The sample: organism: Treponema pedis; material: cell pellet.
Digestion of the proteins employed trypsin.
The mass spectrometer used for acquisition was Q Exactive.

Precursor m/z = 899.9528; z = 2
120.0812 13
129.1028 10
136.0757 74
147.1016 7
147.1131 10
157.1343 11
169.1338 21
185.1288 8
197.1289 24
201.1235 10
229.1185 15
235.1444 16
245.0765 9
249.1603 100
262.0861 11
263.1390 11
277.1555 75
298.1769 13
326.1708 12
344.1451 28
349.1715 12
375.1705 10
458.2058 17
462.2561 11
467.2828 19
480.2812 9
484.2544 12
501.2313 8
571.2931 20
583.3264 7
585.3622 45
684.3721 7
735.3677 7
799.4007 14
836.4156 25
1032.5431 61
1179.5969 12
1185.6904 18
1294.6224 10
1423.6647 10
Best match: LYVEDFPVTC[+57.0215]IIDSK
Certainty: very strong
Modified residues: carbamidomethylation on C10
Share of listed intensity explained: 79%
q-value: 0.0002
From protein: Fumarate hydratase (TPE_2043, S5ZPG6)
Position in protein: 156-170
Measured neutral mass: 1797.891 Da
Peak labels: immonium F at 120.0812, y1-H2O at 129.1028, immonium Y at 136.0757, y1 at 147.1131, int(PV-CO) at 169.1338, int(PV) at 197.1289, int(VT) at 201.1235, int(VE) at 229.1185, int(YV-CO) at 235.1444, int(ED) at 245.0765, a2 at 249.1603, int(TC[+57.0215]) at 262.0861, int(YV) at 263.1390, b2 at 277.1555, int(PVT) at 298.1769, int(VED) at 344.1451, y3 at 349.1715, int(TC[+57.0215]I) at 375.1705, int(PVTC[+57.0215]) at 458.2058, y4 at 462.2561, int(PVTC[+57.0215]I) at 571.2931, int(PVTC[+57.0215]II) at 684.3721, y6 at 735.3677, y7 at 836.4156, y9 at 1032.5431, y10 at 1179.5969, y11 at 1294.6224, y12 at 1423.6647